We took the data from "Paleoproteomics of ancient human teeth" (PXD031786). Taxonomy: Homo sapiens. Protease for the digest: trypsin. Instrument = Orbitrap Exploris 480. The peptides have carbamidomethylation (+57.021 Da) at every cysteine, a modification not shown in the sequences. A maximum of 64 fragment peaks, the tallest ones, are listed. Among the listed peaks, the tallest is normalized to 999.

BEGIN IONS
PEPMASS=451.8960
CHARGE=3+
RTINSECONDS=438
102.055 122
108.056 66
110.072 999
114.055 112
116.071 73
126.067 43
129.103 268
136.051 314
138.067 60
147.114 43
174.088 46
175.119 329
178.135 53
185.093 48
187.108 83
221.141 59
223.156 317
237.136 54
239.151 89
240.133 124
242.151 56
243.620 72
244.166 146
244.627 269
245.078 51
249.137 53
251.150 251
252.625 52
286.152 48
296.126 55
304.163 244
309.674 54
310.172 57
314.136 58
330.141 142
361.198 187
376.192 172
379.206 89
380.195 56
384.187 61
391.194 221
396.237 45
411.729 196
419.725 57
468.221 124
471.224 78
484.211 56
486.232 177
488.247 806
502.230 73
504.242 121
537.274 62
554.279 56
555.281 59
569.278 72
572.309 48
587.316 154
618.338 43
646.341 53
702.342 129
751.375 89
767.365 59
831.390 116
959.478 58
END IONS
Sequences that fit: unknown